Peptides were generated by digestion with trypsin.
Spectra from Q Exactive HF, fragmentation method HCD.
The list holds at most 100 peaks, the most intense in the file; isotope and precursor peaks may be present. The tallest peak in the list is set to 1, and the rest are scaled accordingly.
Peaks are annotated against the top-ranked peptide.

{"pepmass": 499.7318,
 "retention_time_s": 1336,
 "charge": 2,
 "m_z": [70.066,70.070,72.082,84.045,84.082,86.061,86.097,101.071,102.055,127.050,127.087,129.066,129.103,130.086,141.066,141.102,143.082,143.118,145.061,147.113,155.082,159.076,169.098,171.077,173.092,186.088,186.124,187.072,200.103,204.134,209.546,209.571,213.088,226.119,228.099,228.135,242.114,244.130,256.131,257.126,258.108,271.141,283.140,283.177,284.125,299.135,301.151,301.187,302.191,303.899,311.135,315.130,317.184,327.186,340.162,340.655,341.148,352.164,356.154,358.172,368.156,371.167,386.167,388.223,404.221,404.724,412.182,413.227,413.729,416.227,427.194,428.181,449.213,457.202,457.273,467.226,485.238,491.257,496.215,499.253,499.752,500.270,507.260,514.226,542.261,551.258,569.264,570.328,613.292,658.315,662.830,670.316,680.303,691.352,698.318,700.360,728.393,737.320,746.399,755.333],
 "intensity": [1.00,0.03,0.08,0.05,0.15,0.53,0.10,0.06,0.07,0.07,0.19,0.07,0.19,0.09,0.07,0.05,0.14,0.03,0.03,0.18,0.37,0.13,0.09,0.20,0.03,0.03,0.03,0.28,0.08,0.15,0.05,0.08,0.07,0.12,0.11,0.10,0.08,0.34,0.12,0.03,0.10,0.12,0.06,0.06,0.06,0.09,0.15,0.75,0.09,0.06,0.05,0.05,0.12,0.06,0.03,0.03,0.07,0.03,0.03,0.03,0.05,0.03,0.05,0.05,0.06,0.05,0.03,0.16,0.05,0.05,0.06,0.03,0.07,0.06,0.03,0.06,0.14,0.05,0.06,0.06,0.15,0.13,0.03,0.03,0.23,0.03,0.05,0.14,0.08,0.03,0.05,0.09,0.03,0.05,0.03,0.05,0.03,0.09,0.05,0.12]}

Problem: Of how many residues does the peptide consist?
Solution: 13 amino acid residues.

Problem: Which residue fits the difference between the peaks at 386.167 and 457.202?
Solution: The interval measures 71.035 and matches alanine (A), residue mass 71.037.

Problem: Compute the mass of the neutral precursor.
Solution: From (m/z − 1.00728) × 2 we get 997.449 Da.

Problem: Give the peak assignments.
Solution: y3+ at 244.13, y4+ at 301.15, y6+ at 485.24, y7+ at 542.26, y8+ at 613.29, b2+ at 187.07, b3+ at 258.11, b4+ at 315.13, b5+ at 386.17, b6+ at 457.20, b7+ at 514.23, b9+ at 698.32, b10+ at 755.33, y2-H2O+ at 129.07, y3-H2O+ at 226.12, y4-H2O+ at 283.14, y6-H2O+ at 467.23, b5-H2O+ at 368.16, b7-H2O+ at 496.22, b9-H2O+ at 680.30, b10-H2O+ at 737.32, a2+ at 159.08, a5+ at 358.17, a9+ at 670.32, internal-AGA at 200.10, internal-GPS at 242.11, internal-GAAG at 257.13, internal-AGAA at 271.14, internal-GPSG at 299.14, Imm-P at 70.07, Imm-E-H2O at 84.05, Imm-E at 102.06

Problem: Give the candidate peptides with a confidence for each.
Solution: GEAGAAGPSGPAG
Est. probability: 99%

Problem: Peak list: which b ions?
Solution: b2, b3, b4, b5, b6, b7, b9 and b10.

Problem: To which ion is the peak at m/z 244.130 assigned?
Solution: Ion: y3+. m/z: 244.130. Corresponds to the last 3 residues (PAG), charge 1+.

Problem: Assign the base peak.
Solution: Ion Imm-P is the peak at m/z 70.066: the immonium ion of proline.

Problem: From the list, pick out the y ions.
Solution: y3, y4, y6, y7 and y8.